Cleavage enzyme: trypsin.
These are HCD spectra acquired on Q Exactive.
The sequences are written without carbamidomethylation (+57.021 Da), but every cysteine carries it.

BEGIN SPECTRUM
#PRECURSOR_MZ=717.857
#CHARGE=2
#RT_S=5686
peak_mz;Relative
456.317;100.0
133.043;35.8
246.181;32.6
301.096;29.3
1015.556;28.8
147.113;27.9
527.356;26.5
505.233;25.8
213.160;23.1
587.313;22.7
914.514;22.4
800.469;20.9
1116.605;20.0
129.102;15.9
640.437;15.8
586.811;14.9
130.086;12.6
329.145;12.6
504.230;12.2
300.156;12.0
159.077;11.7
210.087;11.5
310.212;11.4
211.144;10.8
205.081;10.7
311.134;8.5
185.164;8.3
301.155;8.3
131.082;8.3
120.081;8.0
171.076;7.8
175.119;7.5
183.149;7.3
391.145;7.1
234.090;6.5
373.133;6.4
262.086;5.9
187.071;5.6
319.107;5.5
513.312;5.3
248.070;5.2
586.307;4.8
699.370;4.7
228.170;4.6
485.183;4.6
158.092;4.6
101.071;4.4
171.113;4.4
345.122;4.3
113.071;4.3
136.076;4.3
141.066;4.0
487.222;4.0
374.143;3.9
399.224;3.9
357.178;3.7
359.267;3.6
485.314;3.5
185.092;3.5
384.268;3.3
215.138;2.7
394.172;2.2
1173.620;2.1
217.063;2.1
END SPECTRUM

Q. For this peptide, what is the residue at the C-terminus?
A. Lysine (K).

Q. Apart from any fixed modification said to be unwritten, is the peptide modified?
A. No modifications to list.

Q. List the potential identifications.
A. ASCTTNCLAPIVK 0.99

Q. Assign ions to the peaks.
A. 129.102 -> y1-18; 130.086 -> y1-17; 131.082 -> a2; 133.043 -> immonium C(cam); 141.066 -> b2-18; 147.113 -> y1; 159.077 -> b2; 183.149 -> int PI-28; 185.164 -> int IV-28; 211.144 -> int PI; 213.160 -> int IV; 228.170 -> y2-18; 234.090 -> int CT-28; 246.181 -> y2; 248.070 -> int SC; 262.086 -> int CT; 301.096 -> b3-18; 310.212 -> int PIV; 319.107 -> b3; 359.267 -> y3; 456.317 -> y4; 527.356 -> y5; 640.437 -> y6; 800.469 -> y7; 914.514 -> y8; 1015.556 -> y9; 1116.605 -> y10

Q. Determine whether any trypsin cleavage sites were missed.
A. Zero.

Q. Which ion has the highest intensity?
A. m/z 456.317 is due to y4, that is, the last 4 residues (PIVK), charge 1+.